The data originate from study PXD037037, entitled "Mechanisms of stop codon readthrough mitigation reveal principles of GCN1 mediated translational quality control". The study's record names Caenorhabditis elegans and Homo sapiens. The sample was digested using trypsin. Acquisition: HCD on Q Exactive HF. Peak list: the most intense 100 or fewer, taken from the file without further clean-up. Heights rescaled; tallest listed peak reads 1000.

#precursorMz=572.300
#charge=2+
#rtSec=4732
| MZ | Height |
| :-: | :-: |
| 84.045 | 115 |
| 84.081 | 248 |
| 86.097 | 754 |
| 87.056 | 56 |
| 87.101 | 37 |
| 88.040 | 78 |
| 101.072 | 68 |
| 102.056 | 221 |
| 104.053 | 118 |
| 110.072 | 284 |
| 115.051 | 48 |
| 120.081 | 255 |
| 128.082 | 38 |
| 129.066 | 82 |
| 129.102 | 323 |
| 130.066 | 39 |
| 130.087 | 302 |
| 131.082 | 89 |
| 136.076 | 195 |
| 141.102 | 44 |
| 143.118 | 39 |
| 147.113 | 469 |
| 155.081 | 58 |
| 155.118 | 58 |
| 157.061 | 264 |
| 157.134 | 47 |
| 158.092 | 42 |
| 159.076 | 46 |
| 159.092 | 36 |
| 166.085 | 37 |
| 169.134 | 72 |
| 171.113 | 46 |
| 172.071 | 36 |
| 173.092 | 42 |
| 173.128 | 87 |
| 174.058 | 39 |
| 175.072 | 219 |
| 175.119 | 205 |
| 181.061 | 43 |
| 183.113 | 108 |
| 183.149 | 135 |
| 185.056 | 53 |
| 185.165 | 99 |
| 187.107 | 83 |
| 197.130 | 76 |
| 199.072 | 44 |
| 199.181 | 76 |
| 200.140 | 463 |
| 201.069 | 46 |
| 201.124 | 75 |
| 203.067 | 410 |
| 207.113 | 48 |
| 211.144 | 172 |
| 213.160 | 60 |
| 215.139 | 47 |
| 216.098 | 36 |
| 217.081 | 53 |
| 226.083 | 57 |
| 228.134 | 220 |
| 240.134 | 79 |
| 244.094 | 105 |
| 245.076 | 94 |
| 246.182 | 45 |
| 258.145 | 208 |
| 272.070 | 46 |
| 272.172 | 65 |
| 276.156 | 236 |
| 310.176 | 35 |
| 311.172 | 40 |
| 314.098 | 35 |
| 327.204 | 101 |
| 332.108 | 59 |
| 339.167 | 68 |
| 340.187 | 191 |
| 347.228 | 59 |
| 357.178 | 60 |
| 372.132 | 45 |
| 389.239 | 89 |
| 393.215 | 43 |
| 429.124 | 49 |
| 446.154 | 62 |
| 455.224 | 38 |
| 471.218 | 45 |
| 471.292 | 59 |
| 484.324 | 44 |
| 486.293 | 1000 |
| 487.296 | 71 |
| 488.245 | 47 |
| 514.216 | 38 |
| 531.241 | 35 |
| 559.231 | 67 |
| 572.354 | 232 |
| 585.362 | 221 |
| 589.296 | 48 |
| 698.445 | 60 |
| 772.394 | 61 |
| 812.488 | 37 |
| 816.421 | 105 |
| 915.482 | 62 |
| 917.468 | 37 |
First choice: SDENLVPLEK (very strong, 99%)
Formula: C49H82N12O19; Matched intensity: 50%; Bonds covered: 8 of 9; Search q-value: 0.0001; From protein: tRNA (cytosine(34)-C(5))-methyltransferase (nsun-2, Q9BL15); Taxon: Caenorhabditis elegans; Measured neutral mass: 1142.585 Da; Order not fixed by the main ion series: S1-D2
Fragment assignments:
84.05	E-H2O immonium
84.08	K-NH3 immonium
86.10	L/I immonium
87.06	N immonium
87.10	L/I immonium M+1
88.04	D immonium
102.06	E immonium
129.10	y1-H2O
130.09	y1-NH3
147.11	y1
175.07	a2
185.06	b2-H2O
203.07	b2
258.15	y2-H2O
276.16	y2
314.10	b3-H2O
327.20	NLV internal
332.11	b3
339.17	ENL-H2O internal
340.19	PLE internal
357.18	ENL internal
389.24	y3
429.12	b4-NH3
446.15	b4
486.29	y4
487.30	y4 M+1
531.24	a5
559.23	b5
585.36	y5
698.45	y6
812.49	y7